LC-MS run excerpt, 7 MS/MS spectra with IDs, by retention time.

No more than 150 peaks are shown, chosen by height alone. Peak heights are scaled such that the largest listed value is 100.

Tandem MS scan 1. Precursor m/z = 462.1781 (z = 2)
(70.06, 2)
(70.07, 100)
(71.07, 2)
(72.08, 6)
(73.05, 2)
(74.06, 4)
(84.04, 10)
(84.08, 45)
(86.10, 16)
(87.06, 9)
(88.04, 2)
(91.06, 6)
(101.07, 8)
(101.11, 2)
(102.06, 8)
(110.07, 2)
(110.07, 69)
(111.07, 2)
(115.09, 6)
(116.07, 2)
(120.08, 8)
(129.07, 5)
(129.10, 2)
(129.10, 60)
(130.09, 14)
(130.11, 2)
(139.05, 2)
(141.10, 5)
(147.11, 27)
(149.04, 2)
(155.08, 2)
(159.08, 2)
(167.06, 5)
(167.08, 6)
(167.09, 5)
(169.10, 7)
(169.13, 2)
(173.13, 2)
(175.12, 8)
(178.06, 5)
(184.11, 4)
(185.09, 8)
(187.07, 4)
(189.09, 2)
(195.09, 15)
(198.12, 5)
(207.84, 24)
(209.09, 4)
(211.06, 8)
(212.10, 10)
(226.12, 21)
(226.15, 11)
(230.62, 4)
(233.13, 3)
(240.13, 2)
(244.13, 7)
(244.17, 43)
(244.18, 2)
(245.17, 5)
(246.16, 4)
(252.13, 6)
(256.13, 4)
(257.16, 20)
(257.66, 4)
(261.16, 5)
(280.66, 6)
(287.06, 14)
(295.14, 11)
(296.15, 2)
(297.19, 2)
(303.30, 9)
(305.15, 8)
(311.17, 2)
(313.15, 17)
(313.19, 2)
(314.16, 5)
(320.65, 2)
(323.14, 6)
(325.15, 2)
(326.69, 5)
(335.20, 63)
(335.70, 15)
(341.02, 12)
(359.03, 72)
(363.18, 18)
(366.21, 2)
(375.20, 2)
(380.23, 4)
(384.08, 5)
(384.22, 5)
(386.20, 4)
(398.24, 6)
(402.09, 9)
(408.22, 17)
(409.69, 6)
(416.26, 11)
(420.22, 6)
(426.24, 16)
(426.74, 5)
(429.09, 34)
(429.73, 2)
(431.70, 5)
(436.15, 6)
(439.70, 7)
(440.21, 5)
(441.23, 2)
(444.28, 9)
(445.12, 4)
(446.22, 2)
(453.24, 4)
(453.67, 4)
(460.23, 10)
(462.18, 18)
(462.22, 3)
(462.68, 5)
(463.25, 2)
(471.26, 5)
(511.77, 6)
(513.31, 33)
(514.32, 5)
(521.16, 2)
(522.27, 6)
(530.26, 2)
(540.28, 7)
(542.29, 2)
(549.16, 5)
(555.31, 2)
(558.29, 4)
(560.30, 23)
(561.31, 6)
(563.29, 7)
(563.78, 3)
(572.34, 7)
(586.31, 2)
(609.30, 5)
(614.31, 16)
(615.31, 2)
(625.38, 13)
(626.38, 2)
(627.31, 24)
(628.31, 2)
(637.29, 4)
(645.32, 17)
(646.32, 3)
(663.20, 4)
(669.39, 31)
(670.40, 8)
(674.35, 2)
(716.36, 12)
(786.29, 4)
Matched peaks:
  84.08 Imm-K-NH3
  87.06 Imm-N
  88.04 Imm-D
  101.11 Imm-K
  110.07 Imm-H
  111.07 Imm-H+i
  120.08 Imm-F
  129.10 y1-H2O
  130.09 y1-NH3
  130.11 y1-H2O+i
  147.11 y1
  244.13 y2-NH3
  261.16 y2
  287.06 b2
  375.20 y3
  384.08 b3-H2O
  402.09 b3
  453.67 prec-NH3(2+)
  462.18 prec(2+)
  462.68 prec(2+)+i
  521.16 a4
  522.27 y4
  549.16 b4
  637.29 y5
  663.20 b5
  786.29 y6
Sequences that fit: {"HC[Methylthio]DFNNK": "highly likely"}
Modified residues: methylthio (MMTS) blocking on C2 | Calculated mass: 922.3426 Da | Precursor neutral mass: 922.342 Da
Probably mixed in: KPASSSSAPQSIPK (3+), giving b2 226.15, y2 244.17, b3 297.19, b4 384.22, y4 444.28, b5 471.26, b6 558.29, y5 572.34, b7 645.32, y6 669.39, b8 716.36

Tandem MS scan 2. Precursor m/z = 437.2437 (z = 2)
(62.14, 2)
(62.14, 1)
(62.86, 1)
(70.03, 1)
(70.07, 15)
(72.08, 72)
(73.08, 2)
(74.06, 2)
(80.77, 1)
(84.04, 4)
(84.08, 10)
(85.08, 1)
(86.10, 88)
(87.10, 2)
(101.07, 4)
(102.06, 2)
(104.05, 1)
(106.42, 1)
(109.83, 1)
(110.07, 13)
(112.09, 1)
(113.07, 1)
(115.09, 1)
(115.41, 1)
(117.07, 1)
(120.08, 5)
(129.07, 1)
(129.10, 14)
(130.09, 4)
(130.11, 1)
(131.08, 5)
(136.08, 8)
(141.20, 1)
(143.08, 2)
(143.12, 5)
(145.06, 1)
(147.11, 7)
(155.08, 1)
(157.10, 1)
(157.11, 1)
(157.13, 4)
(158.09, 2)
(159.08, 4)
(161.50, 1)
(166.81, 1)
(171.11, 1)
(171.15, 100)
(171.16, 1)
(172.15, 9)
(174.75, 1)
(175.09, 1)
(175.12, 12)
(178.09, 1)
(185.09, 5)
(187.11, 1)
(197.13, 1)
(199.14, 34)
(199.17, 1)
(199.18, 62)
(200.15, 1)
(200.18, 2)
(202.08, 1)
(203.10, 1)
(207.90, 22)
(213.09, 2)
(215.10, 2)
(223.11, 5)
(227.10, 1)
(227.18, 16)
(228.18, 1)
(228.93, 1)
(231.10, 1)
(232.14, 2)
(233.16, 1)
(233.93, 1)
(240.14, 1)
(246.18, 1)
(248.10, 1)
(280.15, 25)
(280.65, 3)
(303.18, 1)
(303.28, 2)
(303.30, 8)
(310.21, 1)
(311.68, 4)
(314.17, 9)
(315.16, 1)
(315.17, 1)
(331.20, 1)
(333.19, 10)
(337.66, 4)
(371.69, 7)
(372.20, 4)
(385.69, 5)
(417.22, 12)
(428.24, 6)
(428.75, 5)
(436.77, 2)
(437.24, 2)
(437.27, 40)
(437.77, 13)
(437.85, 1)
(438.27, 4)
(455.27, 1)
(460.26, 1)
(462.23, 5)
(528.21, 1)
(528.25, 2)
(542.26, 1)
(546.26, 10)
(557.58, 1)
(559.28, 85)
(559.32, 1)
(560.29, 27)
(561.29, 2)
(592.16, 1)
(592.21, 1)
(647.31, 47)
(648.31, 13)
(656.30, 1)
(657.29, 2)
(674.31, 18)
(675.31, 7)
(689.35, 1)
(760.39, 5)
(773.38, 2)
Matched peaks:
  74.06 Imm-T
  84.04 Imm-E-H2O
  86.10 Imm-L/I
  87.10 Imm-L/I+i
  101.07 Imm-Q
  102.06 Imm-E
  112.09 Imm-R-NH3
  157.11 y1-H2O
  158.09 y1-NH3
  175.12 y1
  199.18 a2
  200.18 a2+i
  227.18 b2
  228.18 b2+i
  303.18 y2
  310.21 b3-H2O
  315.16 y5-H2O(2+)
  371.69 y6-H2O(2+)
  372.20 y6-H2O(2+)+i
  417.22 y3
  428.24 prec-H2O(2+)
  528.25 y4-H2O
  546.26 y4
  647.31 y5
  648.31 y5+i
  760.39 y6
Sequences that fit: {"LLTENQR": "almost certain"}
Modified residues: none | Calculated mass: 872.4716 Da | Precursor neutral mass: 872.473 Da
Probably mixed in: VVDPETGR (2+), giving b2 199.14, y2 232.14, b3 314.17, y3 333.19, y4 462.23, y5 559.28, y6 674.31, y7 773.38

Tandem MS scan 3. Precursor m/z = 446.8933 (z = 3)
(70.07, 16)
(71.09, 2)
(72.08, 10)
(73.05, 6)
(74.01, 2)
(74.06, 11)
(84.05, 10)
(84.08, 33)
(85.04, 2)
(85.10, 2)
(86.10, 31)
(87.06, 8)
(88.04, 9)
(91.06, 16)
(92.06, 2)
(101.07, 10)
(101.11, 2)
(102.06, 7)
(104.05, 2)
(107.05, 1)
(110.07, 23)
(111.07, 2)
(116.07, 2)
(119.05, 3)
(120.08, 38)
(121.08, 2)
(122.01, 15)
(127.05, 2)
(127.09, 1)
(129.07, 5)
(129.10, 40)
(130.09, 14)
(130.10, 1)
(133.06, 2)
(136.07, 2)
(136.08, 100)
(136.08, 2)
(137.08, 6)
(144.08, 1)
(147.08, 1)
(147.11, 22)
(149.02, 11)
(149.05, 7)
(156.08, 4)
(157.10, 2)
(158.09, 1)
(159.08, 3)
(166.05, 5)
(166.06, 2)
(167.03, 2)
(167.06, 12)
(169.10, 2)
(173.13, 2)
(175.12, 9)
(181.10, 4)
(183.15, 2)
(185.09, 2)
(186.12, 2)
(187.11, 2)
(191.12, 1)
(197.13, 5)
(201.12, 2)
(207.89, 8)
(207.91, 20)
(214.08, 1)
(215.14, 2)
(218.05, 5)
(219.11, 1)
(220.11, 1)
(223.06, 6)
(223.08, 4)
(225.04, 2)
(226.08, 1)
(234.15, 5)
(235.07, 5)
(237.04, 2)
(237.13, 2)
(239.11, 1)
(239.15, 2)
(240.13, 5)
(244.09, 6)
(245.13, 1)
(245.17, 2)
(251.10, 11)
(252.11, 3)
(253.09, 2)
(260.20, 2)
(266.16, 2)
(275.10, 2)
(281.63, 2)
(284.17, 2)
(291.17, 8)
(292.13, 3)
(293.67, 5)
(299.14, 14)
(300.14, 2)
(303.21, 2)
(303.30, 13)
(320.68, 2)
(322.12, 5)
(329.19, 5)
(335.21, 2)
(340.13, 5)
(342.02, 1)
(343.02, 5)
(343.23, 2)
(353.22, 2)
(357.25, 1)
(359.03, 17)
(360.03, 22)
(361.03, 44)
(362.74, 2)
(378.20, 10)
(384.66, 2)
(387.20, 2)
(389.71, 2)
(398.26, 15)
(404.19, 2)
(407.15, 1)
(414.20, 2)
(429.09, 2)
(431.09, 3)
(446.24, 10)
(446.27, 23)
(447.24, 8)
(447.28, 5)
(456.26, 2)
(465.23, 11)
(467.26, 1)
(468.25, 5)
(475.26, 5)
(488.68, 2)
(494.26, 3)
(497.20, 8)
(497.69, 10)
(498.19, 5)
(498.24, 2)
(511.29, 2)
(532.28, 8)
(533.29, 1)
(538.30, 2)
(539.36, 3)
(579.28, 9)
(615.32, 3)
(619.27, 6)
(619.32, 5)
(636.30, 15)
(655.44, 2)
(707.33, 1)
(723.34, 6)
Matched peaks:
  74.06 y1(2+)
  84.05 Imm-Q-NH3
  84.08 Imm-K-NH3
  86.10 Imm-L/I
  87.06 Imm-N
  88.04 Imm-D
  101.07 a1
  101.11 Imm-K
  120.08 Imm-F
  121.08 Imm-F+i
  129.10 y1-H2O
  130.09 y1-NH3
  147.11 y1
  234.15 y2
  239.15 b2-H2O
  240.13 b2-NH3
  281.63 y6-NH3(2+)
  291.17 y3
  353.22 b3-NH3
  378.20 y4
  465.23 y5
  467.26 b4-H2O
  468.25 b4-NH3
  579.28 y6
  615.32 b5-NH3
  619.27 y7-NH3
  636.30 y7
  707.33 y8
Sequences that fit: {"QKLDFAGNSSGSK": "almost certain"}
Modified residues: none | Calculated mass: 1337.6575 Da | Precursor neutral mass: 1337.658 Da

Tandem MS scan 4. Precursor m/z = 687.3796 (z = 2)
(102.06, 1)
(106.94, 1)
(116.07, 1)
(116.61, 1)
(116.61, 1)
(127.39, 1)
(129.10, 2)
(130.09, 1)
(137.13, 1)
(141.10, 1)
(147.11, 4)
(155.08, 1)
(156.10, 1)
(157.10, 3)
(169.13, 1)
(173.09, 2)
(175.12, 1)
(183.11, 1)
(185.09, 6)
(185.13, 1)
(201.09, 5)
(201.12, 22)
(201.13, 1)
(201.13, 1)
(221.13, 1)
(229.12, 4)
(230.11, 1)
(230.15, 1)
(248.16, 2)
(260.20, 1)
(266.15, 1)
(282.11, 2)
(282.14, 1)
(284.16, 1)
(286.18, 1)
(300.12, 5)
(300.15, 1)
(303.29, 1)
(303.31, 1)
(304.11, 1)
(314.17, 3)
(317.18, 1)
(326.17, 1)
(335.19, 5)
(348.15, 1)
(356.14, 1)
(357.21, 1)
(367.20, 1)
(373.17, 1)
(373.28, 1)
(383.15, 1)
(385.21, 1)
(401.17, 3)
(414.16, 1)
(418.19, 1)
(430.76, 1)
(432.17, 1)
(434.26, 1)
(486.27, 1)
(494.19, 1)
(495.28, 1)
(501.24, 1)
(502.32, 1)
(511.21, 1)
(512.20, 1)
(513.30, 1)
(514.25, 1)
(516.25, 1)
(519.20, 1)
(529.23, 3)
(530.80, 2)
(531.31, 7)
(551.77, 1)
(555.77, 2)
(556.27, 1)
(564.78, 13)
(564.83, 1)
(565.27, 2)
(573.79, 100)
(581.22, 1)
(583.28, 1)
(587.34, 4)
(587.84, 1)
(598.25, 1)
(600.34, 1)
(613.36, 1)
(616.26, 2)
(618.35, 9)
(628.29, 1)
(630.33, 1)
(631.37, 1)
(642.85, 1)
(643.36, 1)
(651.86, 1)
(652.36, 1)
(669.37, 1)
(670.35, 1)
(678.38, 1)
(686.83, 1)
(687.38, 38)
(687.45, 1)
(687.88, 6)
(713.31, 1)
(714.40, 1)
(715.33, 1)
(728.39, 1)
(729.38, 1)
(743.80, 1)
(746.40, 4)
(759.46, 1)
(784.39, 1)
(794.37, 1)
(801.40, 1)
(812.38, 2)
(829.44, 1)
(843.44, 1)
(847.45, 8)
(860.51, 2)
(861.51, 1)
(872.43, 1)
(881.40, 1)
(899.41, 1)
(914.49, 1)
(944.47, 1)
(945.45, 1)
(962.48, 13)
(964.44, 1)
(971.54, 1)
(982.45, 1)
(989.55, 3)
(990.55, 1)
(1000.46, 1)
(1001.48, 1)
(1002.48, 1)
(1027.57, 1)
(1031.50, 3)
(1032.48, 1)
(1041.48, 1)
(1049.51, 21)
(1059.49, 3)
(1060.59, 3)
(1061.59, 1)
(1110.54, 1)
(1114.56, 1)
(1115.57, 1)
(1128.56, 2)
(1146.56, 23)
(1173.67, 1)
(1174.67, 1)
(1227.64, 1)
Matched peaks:
  102.06 Imm-E
  129.10 y1-H2O
  130.09 y1-NH3
  147.11 y1
  173.09 a2
  201.09 b2
  260.20 y2
  286.18 a3
  314.17 b3
  357.21 a4
  367.20 b4-H2O
  373.28 y3
  385.21 b4
  430.76 y7(2+)
  486.27 y8-H2O(2+)
  495.28 y8(2+)
  502.32 y4
  514.25 b5
  530.80 y9(2+)
  587.34 y10(2+)
  587.84 y10(2+)+i
  613.36 y5-H2O
  631.37 y5
  642.85 y11-H2O(2+)
  643.36 y11-H2O(2+)+i
  651.86 y11(2+)
  652.36 y11(2+)+i
  678.38 prec-H2O(2+)
  687.38 prec(2+)
  687.88 prec(2+)+i
  759.46 y6
  860.51 y7
  861.51 y7+i
  872.43 b8
  971.54 y8-H2O
  989.55 y8
  990.55 y8+i
  1001.48 b9
  1002.48 b9+i
  1060.59 y9
  1061.59 y9+i
  1114.56 b10
  1115.57 b10+i
  1173.67 y10
  1174.67 y10+i
  1227.64 b11
Sequences that fit: {"AELAETKEELIK": "highly likely"}
Modified residues: none | Calculated mass: 1372.7450 Da | Precursor neutral mass: 1372.745 Da
Probably mixed in: DIPSDTQSPVSTK (2+), giving b2 229.12, y2 248.16, b3 326.17, y3 335.19, y4 434.26, y5 531.31, y6 618.35, y7 746.40, y8 847.45, y9 962.48, y10 1049.51, y11 1146.56

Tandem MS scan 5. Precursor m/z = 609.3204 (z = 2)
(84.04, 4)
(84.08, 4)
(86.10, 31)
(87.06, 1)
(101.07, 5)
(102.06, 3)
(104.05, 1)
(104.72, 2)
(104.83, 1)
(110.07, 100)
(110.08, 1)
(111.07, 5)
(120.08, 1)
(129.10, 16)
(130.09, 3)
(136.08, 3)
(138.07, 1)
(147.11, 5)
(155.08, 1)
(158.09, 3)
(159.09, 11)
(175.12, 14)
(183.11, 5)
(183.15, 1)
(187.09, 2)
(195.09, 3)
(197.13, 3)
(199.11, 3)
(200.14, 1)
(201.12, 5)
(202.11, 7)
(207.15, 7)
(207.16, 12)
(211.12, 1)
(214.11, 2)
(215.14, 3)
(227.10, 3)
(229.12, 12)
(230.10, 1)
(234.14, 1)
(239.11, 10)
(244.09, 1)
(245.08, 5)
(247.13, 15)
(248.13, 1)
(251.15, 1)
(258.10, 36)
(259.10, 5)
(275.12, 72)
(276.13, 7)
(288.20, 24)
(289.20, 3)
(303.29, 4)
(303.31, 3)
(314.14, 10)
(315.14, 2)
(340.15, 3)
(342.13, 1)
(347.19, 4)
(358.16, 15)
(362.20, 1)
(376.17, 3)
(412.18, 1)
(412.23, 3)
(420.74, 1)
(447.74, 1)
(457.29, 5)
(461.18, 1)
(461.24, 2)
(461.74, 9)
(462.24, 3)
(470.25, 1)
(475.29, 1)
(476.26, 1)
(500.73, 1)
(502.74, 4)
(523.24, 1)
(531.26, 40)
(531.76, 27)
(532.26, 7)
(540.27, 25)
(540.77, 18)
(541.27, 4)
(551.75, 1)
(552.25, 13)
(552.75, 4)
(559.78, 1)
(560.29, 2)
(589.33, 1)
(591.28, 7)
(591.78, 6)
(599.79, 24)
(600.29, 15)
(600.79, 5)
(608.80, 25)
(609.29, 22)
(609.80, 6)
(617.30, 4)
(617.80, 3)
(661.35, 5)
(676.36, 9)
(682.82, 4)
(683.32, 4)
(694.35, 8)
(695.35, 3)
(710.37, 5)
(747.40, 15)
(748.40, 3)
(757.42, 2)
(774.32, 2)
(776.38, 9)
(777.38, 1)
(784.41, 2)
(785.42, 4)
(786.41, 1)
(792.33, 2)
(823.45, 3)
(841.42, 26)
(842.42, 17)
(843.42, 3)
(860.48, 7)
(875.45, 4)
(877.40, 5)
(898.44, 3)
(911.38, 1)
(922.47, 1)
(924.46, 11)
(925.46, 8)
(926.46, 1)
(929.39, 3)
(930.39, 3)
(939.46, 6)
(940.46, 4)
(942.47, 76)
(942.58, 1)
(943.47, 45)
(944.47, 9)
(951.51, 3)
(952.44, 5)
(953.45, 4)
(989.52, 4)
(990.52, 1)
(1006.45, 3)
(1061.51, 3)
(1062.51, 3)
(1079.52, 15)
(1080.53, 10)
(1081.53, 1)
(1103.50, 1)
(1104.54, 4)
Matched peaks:
  84.04 Imm-E-H2O
  84.08 Imm-K-NH3
  86.10 Imm-L/I
  87.06 Imm-N
  101.07 Imm-Q
  102.06 Imm-E
  129.10 y1-H2O
  130.09 y1-NH3
  147.11 y1
  201.12 a2
  229.12 b2
  234.14 y2
  340.15 b3-H2O
  358.16 b3
  362.20 y3
  475.29 y4
  589.33 y5
  676.36 y6
  747.40 y7
  748.40 y7+i
  860.48 y8
  989.52 y9
  990.52 y9+i
  1104.54 y10
Sequences that fit: {"IDEIASNLQSK": "highly likely"}
Modified residues: none | Calculated mass: 1216.6299 Da | Precursor neutral mass: 1216.626 Da

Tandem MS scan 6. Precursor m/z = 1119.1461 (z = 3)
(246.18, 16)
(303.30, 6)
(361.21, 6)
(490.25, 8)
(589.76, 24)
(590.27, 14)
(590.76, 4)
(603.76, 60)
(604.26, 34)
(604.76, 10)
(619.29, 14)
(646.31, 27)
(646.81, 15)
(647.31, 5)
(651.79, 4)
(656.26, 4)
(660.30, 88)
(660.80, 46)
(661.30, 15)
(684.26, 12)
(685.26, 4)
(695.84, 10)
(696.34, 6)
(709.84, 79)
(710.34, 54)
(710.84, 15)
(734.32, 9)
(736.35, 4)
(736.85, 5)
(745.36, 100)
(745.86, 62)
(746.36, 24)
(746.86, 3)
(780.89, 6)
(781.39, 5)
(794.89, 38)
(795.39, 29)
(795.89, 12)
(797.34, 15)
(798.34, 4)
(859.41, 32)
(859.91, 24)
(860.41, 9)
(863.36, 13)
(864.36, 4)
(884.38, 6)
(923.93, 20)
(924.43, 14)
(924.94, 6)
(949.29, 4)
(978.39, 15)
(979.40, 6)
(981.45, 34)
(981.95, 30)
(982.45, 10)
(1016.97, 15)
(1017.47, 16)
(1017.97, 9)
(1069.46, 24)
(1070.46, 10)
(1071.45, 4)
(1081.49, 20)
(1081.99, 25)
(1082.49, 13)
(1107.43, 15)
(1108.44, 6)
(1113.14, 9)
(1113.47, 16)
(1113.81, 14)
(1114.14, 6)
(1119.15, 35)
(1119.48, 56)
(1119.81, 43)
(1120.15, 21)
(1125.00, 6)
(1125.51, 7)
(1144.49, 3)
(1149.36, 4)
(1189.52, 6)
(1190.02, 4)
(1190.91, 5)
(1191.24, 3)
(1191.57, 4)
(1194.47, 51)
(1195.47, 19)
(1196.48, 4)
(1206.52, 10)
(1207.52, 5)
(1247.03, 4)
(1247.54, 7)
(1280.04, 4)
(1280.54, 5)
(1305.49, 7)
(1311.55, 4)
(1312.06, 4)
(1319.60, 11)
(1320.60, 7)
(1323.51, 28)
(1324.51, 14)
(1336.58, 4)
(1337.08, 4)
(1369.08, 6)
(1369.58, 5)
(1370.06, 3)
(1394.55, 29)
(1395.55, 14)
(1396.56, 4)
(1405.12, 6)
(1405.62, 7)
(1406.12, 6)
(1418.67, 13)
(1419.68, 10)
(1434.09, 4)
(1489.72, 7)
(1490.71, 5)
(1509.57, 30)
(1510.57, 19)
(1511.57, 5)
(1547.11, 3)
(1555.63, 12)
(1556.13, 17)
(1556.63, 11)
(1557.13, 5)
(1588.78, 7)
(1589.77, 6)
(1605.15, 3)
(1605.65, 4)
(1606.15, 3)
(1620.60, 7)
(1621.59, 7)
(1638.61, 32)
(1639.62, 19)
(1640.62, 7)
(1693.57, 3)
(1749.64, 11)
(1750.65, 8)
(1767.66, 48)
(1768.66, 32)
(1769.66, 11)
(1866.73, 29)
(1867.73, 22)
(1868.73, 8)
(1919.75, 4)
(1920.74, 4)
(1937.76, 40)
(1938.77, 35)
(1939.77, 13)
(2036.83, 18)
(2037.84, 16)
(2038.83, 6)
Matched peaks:
  246.18 y2
  361.21 y3
  490.25 y4
  603.76 b12(2+)
  604.26 b12(2+)+i
  604.76 b12(2+)+2i
  619.29 y5
  651.79 b13-NH3(2+)
  656.26 a7
  660.30 b13(2+)
  660.80 b13(2+)+i
  661.30 b13(2+)+2i
  684.26 b7
  685.26 b7+i
  709.84 b14(2+)
  710.34 b14(2+)+i
  710.84 b14(2+)+2i
  734.32 y6
  736.35 b15-H2O(2+)
  736.85 b15-NH3(2+)
  745.36 b15(2+)
  745.86 b15(2+)+i
  746.36 b15(2+)+2i
  746.86 b15(2+)+3i
  794.89 b16(2+)
  795.39 b16(2+)+i
  795.89 b16(2+)+2i
  797.34 b8
  798.34 b8+i
  859.41 b17(2+)
  859.91 b17(2+)+i
  860.41 b17(2+)+2i
  863.36 y7
  864.36 y7+i
  884.38 b9
  923.93 b18(2+)
  924.43 b18(2+)+i
  924.94 b18(2+)+2i
  978.39 y8
  979.40 y8+i
  981.45 b19(2+)
  981.95 b19(2+)+i
  982.45 b19(2+)+2i
  1016.97 b20(2+)
  1017.47 b20(2+)+i
  1017.97 b20(2+)+2i
  1069.46 b11
  1070.46 b11+i
  1081.49 b21(2+)
  1081.99 b21(2+)+i
  1082.49 b21(2+)+2i
  1107.43 y9
  1108.44 y9+i
  1113.14 prec-H2O(3+)
  1113.47 prec-H2O(3+)+i
  1113.81 prec-H2O(3+)+2i
  1114.14 prec-H2O(3+)+3i
  1119.15 prec(3+)
  1119.48 prec(3+)+i
  1119.81 prec(3+)+2i
  1120.15 prec(3+)+3i
  1125.00 b22(2+)
  1125.51 b22(2+)+i
  1189.52 b23(2+)
  1190.02 b23(2+)+i
  1194.47 y10
  1195.47 y10+i
  1196.48 y10+2i
  1206.52 b12
  1207.52 b12+i
  1247.03 b24(2+)
  1247.54 b24(2+)+i
  1280.04 y23(2+)
  1280.54 y23(2+)+i
  1305.49 y11-H2O
  1311.55 b25(2+)
  1312.06 b25(2+)+i
  1319.60 b13
  1320.60 b13+i
  1323.51 y11
  1324.51 y11+i
  1336.58 y24(2+)
  1337.08 y24(2+)+i
  1369.08 b26(2+)
  1369.58 b26(2+)+i
  1394.55 y12
  1395.55 y12+i
  1396.56 y12+2i
  1405.12 y25(2+)
  1405.62 y25(2+)+i
  1406.12 y25(2+)+2i
  1418.67 b14
  1419.68 b14+i
  1489.72 b15
  1490.71 b15+i
  1509.57 y13
  1510.57 y13+i
  1511.57 y13+2i
  1547.11 b29-NH3(2+)
  1555.63 b29(2+)
  1556.13 b29(2+)+i
  1556.63 b29(2+)+2i
  1557.13 b29(2+)+3i
  1588.78 b16
  1589.77 b16+i
  1605.15 b30(2+)
  1605.65 b30(2+)+i
  1606.15 b30(2+)+2i
  1620.60 y14-H2O
  1621.59 y14-H2O+i
  1638.61 y14
  1639.62 y14+i
  1640.62 y14+2i
  1749.64 y15-H2O
  1750.65 y15-H2O+i
  1767.66 y15
  1768.66 y15+i
  1769.66 y15+2i
  1866.73 y16
  1867.73 y16+i
  1868.73 y16+2i
  1919.75 y17-H2O
  1920.74 y17-H2O+i
  1937.76 y17
  1938.77 y17+i
  1939.77 y17+2i
  2036.83 y18
  2037.84 y18+i
  2038.83 y18+2i
Sequences that fit: {"C[Methylthio]GSGPVHISGQHLVAVEEDAESEDEDEEDVK": "almost certain"}
Modified residues: methylthio (MMTS) blocking on C1 | Calculated mass: 3354.4140 Da | Precursor neutral mass: 3354.416 Da

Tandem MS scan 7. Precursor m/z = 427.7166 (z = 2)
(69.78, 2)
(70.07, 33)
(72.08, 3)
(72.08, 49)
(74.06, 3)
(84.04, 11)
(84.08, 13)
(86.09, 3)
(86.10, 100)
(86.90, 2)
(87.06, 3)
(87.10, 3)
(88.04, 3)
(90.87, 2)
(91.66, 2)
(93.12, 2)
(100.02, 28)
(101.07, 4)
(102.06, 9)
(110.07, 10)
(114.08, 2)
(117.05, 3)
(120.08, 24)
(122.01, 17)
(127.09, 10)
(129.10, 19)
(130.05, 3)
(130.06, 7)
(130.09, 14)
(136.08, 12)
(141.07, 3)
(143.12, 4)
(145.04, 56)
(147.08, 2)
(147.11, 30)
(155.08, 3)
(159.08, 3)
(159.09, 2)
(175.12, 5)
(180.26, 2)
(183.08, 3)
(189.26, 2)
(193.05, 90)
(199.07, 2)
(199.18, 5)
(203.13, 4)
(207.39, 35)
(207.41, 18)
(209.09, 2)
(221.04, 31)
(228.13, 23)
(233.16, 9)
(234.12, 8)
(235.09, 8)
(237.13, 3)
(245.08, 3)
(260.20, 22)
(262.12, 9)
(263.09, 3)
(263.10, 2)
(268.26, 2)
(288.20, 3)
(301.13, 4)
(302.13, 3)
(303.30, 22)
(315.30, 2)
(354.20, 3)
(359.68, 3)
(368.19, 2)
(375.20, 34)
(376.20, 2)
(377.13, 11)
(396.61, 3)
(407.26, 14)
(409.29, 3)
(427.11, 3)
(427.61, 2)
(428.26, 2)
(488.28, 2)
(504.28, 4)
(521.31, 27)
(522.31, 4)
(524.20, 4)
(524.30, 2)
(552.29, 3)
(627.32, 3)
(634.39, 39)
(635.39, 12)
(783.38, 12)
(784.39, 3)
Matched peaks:
  84.08 Imm-K-NH3
  86.10 Imm-L/I
  87.06 Imm-N
  87.10 Imm-L/I+i
  120.08 Imm-F
  129.10 y1-H2O
  130.09 y1-NH3
  147.11 y1
  193.05 a2
  221.04 b2
  228.13 internal-LN
  234.12 internal-NF-CO
  235.09 internal-C[Methylthio]L-CO
  260.20 y2
  262.12 internal-NF
  263.09 internal-C[Methylthio]L
  375.20 internal-LNF
  376.20 internal-LNF+i
  377.13 internal-C[Methylthio]LN
  407.26 y3
  488.28 internal-LNFL
  504.28 y4-NH3
  521.31 y4
  522.31 y4+i
  524.20 internal-C[Methylthio]LNF
  634.39 y5
  635.39 y5+i
  783.38 y6
  784.39 y6+i
Sequences that fit: {"AC[Methylthio]LNFLK": "almost certain"}
Modified residues: methylthio (MMTS) blocking on C2 | Calculated mass: 853.4190 Da | Precursor neutral mass: 853.419 Da

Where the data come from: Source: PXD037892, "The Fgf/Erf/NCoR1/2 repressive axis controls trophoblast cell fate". Organism(s): Mus musculus. Conditions of this sample: strain: TSGFP trophoblast stem cell line; material: trophoblast stem cells; genotype: Tbl1x-3xFlag overexpression; treatment: PD0325901; dose: 3 µM; extract: anti-FLAG co-immunoprecipitation of nuclear extract, on-bead digest; method: Q Exactive HF. Digested with trypsin. Which fragmentation method? HCD.